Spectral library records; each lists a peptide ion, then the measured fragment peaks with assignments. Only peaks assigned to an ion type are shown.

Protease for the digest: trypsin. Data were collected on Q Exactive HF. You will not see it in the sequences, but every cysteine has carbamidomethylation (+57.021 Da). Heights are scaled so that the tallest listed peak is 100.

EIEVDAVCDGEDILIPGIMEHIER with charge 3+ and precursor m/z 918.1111
201.1232	8	EV-CO internal
211.1071	4	EV-H2O internal
211.1434	4	IP internal
215.1387	24	a2
225.1231	9	b2-H2O
229.1175	4	EV internal
243.1333	10	b2
268.1638	4	IPG internal
276.0630	3	CD internal
286.1394	5	VDA internal
354.1653	9	b3-H2O
372.1783	8	b3
415.1820	5	EVDA internal
453.2311	5	b4-H2O
541.2771	17	y9²⁺
554.3073	11	y4
568.2604	6	b5-H2O
639.2959	5	b6-H2O
657.3027	5	b6
665.3047	4	PGIMEH internal
683.3384	5	y5
738.3659	3	b7-H2O
756.3752	5	b7
814.3810	8	y6
984.4954	7	y8
1064.5127	5	y9-NH3
1081.5428	100	y9
1194.6279	15	y10
1307.7201	12	y11
1535.8057	3	y13
Certainty: 99%

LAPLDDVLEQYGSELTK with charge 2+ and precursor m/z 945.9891
130.0862	7	y1-NH3
136.0756	14	imm. Y
147.1127	12	y1
157.1333	12	a2
185.1283	11	b2
248.1602	23	y2
282.1802	10	b3
326.1703	66	PLD internal
330.1268	10	DDV internal
344.1439	8	LDD internal
361.2442	14	y3
371.1918	7	LEQ internal
441.1972	100	PLDD internal
443.2098	10	LDDV internal
490.2867	11	y4
540.2651	40	PLDDV internal
577.3187	14	y5
634.3400	40	y6
653.3502	14	PLDDVL internal
797.4022	40	y7
907.4500	7	y8-H2O
908.4349	23	y8-NH3
925.4586	19	y8
1036.4926	12	y9-H2O
1054.5016	44	y9
1167.5864	55	y10
1266.6603	14	y11
1381.6841	13	y12
1496.7098	26	y13
1609.7975	8	y14
Certainty: 99%

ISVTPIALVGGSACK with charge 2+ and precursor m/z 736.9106
129.1022	51	y1-H2O
130.0865	16	y1-NH3
147.1124	28	y1
157.1335	22	IA-CO internal
159.1130	16	SV-CO internal
169.0972	19	SV-H2O internal
173.1282	36	a2
183.1125	18	b2-H2O
183.1487	43	PI-CO internal
185.1278	18	IA internal
187.1070	23	SV internal
201.1231	84	b2
211.1442	22	PI internal
270.1461	17	SVT-H2O internal
282.1803	89	b3-H2O
288.1552	32	SVT internal
307.1427	24	y2
378.1795	11	y3
401.2352	16	b4
465.2087	13	y4
522.2327	15	y5
536.7952	12	y11²⁺
579.2541	81	y6
678.3206	50	y7
791.4056	32	y8
862.4420	55	y9
975.5258	14	y10
1072.5793	100	y11
1173.6292	23	y12
Certainty: 99%